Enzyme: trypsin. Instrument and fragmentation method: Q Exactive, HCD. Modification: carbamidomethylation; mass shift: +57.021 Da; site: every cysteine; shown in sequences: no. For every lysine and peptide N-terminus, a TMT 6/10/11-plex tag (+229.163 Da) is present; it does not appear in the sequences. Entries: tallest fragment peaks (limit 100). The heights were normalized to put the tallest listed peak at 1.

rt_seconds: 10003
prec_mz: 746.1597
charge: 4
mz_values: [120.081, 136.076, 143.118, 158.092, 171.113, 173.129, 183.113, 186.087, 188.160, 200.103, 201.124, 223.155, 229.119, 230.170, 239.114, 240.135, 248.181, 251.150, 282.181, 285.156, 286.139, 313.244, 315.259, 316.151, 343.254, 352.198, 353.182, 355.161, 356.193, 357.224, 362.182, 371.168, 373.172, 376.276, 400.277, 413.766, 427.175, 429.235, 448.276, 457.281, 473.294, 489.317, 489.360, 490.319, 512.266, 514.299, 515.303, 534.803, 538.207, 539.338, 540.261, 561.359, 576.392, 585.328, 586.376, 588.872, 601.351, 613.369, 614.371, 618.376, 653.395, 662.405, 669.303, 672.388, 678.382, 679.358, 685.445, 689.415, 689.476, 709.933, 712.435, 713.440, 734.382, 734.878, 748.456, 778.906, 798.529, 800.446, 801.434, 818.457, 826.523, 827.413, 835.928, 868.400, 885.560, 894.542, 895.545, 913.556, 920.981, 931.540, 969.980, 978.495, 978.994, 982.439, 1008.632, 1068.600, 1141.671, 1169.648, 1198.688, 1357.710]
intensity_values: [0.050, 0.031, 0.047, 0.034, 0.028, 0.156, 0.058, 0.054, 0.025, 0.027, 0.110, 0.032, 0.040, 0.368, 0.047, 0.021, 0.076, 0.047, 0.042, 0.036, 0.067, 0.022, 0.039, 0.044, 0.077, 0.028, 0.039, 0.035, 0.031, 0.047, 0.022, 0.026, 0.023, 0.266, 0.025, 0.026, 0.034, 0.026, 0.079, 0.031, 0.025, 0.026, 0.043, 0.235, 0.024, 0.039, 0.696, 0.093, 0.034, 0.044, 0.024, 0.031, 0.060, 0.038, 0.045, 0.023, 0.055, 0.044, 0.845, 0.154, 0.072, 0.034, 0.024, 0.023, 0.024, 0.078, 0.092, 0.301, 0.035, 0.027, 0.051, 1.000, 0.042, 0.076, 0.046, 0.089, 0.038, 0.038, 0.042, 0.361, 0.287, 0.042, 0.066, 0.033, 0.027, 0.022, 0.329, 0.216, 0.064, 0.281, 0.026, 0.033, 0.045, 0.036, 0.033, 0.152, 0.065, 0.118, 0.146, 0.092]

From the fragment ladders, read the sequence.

Converting the precursor at m/z 746.1597 (4+) to neutral mass gives 2980.610 Da.

The y-ion series, read from the C-terminus, with a start of 19.018 (water plus a proton):
y1 376.276: +357.258 = K(+229.16)
y2 490.319: +114.043 = N
y3 618.376: +128.057 = Q
y4 689.415: +71.039 = A
y5 818.457: +129.042 = E
y6 931.540: +113.083 = L/I
y7 1068.600: +137.060 = H
y8 1169.648: +101.048 = T
y10 1357.710: +188.062 = possibly G + M, or S + T (order not shown)
The whole peptide (MH+) lies 1623.91 above the last y ion, matching a stretch of undetermined residues

The b series goes from the N-terminus, and its starting value is a proton (1.007):
b1 343.254: +342.247 = L/I with the terminal +229.16
b2 400.277: +57.023 = G
b3 515.303: +115.026 = D
b4 614.371: +99.068 = V
b5 713.440: +99.069 = V
b6 826.523: +113.083 = L/I
b7 913.556: +87.033 = S
b9 1141.671: +228.115 = possibly D + L/I, or E + V (order not shown)
b10 1198.688: +57.017 = G

Joining the ladders at b 1198.688 and y 1357.710: 426.23 = a stretch of undetermined residues

The steps fix LGDVVLS[228.115 Da]G[426.23 Da][188.062 Da]THLEAQNK, where a mass stands for residues that they leave open. Each L may be isoleucine.

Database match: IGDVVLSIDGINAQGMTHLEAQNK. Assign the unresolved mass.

ID weighs 228.111, for the gap of 228.115.
INAQ weighs 426.223, for the gap of 426.23.
GM weighs 188.062, for the gap of 188.062.
Its calculated mass is 2980.606 Da, and the precursor gives 2980.610.

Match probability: 99%
Explained peaks:
| m/z | ion |
|---|---|
| 143.118 | int GI-CO |
| 158.092 | int NA-CO |
| 171.113 | int GI |
| 173.129 | int LS-CO |
| 183.113 | int LS-H2O |
| 186.087 | int NA |
| 200.103 | int AQ |
| 201.124 | int LS |
| 223.155 | int HL-CO |
| 229.119 | int ID |
| 230.170 | whole tag |
| 239.114 | int TH |
| 251.150 | int HL |
| 285.156 | int GIN |
| 286.139 | int IDG |
| 315.259 | a1 |
| 316.151 | int SID |
| 343.254 | b1 |
| 352.198 | int THL |
| 356.193 | int GINA |
| 371.168 | int NAQG |
| 373.172 | int SIDG |
| 376.276 | y1 |
| 400.277 | b2 |
| 427.175 | int GMTH |
| 429.235 | int LSID |
| 473.294 | y2-NH3 |
| 490.319 | y2 |
| 515.303 | b3 |
| 534.803 | y7++ |
| 585.328 | y8++ |
| 586.376 | a4 |
| 601.351 | y3-NH3 |
| 614.371 | b4 |
| 618.376 | y3 |
| 672.388 | y4-NH3 |
| 679.358 | y10++ |
| 685.445 | a5 |
| 689.415 | y4 |
| 713.440 | b5 |
| 734.382 | y11-H2O++ |
| 734.878 | y11-NH3++ |
| 778.906 | y12++ |
| 798.529 | a6 |
| 800.446 | y5-H2O |
| 801.434 | y5-NH3 |
| 818.457 | y5 |
| 826.523 | b6 |
| 827.413 | y13-NH3++ |
| 835.928 | y13++ |
| 885.560 | a7 |
| 895.545 | b7-H2O |
| 913.556 | b7 |
| 920.981 | y15++ |
| 931.540 | y6 |
| 969.980 | y16-NH3++ |
| 978.495 | y16++ |
| 978.994 | y16++ M+1 |
| 1008.632 | b8-H2O |
| 1068.600 | y7 |
| 1141.671 | b9 |
| 1169.648 | y8 |
| 1198.688 | b10 |
| 1357.710 | y10 |